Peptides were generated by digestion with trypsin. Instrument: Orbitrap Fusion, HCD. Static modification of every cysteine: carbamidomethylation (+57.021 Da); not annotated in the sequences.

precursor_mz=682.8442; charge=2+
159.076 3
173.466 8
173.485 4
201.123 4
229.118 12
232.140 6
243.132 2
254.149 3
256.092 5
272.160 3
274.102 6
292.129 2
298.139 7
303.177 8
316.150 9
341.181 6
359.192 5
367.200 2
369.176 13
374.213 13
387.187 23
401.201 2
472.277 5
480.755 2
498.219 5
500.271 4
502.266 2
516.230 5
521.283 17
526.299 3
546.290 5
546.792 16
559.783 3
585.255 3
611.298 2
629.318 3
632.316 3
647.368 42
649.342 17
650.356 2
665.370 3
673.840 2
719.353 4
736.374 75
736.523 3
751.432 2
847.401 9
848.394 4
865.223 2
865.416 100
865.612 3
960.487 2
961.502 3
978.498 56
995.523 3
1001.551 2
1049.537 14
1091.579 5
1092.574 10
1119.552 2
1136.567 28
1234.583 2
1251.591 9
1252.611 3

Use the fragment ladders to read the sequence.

The neutral mass calculated from the precursor m/z 682.8442 and charge 2+ is 1363.674 Da.

y series, read from the C-terminus, starting from water plus a proton (19.018):
y2 232.140: +213.122 = a gap consistent with G + R, or N + V
y3 303.177: +71.037 = A
y4 374.213: +71.036 = A
y5 521.283: +147.070 = F
y6 649.342: +128.059 = Q
y7 736.374: +87.032 = S
y8 865.416: +129.042 = E
y9 978.498: +113.082 = L/I
y10 1049.537: +71.039 = A
y11 1136.567: +87.030 = S
y12 1251.591: +115.024 = D
Beyond the last y ion, up to the whole peptide (MH+): 113.09 = L/I

b series read N-terminus first; origin at a proton (1.007):
b2 229.118: +228.111 = a gap consistent with D + L/I, or E + V, or M + P
b3 316.150: +87.032 = S
b4 387.187: +71.037 = A
b5 500.271: +113.084 = L/I
b6 629.318: +129.047 = E

These steps get as far as LDSALESQFAA[213.122 Da], leaving the gaps open. Read L as L or I.

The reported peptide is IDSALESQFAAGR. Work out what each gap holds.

213.122 = GR (calculated 213.123)
Its calculated mass is 1363.673 Da, and the precursor gives 1363.674.

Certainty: 99%
Annotated peaks:
159.08 int(SA)
201.12 a2
229.12 b2
232.14 y2
243.13 int(LE)
254.15 int(SAL-H2O)
256.09 int(DSA-H2O)
272.16 int(SAL)
274.10 int(DSA)
298.14 b3-H2O
303.18 y3
316.15 b3
359.19 a4
369.18 b4-H2O
374.21 y4
387.19 b4
401.20 int(SALE)
472.28 a5
500.27 b5
521.28 y5
559.78 y11-H2O++
611.30 b6-H2O
629.32 b6
632.32 y6-NH3
649.34 y6
673.84 precursor-H2O++
719.35 y7-NH3
736.37 y7
847.40 y8-H2O
848.39 y8-NH3
865.42 y8
960.49 y9-H2O
978.50 y9
1049.54 y10
1136.57 y11
1251.59 y12